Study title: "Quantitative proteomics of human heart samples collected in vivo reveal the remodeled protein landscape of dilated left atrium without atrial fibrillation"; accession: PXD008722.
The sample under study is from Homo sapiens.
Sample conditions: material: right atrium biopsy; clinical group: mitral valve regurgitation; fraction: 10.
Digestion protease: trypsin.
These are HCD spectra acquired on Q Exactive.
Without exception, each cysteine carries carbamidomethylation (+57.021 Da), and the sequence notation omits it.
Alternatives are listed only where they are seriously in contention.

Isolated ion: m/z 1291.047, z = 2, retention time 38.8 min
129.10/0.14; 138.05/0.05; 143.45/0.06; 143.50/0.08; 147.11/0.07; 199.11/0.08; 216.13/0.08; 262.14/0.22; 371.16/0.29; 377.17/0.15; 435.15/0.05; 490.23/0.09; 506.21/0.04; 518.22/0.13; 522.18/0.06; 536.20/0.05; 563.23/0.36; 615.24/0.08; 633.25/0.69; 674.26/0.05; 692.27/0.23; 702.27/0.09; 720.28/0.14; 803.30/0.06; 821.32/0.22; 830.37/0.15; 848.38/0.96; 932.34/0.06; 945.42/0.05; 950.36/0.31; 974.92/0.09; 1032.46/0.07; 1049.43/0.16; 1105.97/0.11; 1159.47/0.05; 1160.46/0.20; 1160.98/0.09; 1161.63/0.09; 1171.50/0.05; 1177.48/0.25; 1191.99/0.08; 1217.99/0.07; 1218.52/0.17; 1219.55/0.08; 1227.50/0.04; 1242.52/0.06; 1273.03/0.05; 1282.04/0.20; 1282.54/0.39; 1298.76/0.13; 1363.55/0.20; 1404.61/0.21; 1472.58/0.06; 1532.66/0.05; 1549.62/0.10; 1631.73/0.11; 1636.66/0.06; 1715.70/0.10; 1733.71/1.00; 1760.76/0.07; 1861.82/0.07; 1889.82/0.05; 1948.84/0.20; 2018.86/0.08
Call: PTGDFDSKPSWADQVEEEGEDDK, firm
Chemical formula: C109H157N27O46
Calculated monoisotopic mass: 2580.0776 Da
Intensity explained: 87%
Observed mass: 2580.079 Da
Stretches of unproven order: G3-D4, A12-D13
Labelled peaks: 129.10 (y1-H2O), 147.11 (y1), 199.11 (b2), 216.13 (internal SK), 262.14 (y2), 371.16 (b4), 377.17 (y3), 435.15 (internal GDFD), 490.23 (a5), 506.21 (y4), 518.22 (b5), 563.23 (y5), 615.24 (b6-H2O), 633.25 (b6), 674.26 (y6-H2O), 692.27 (y6), 702.27 (b7-H2O), 720.28 (b7), 803.30 (y7-H2O), 821.32 (y7), 830.37 (b8-H2O), 848.38 (b8), 932.34 (y8-H2O), 945.42 (b9), 950.36 (y8), 974.92 (y17²⁺), 1032.46 (b10), 1049.43 (y9), 1105.97 (y19²⁺), 1159.47 (y10-H2O), 1177.48 (y10), 1191.99 (y21²⁺), 1217.99 (b22²⁺), 1242.52 (y22²⁺), 1282.04 (prec-H2O²⁺), 1282.54 (prec-NH3²⁺), 1363.55 (y12), 1404.61 (b13), 1532.66 (b14), 1549.62 (y13), 1631.73 (b15), 1636.66 (y14), 1715.70 (y15-H2O), 1733.71 (y15), 1760.76 (b16), 1861.82 (y16), 1889.82 (b17), 1948.84 (y17), 2018.86 (b18)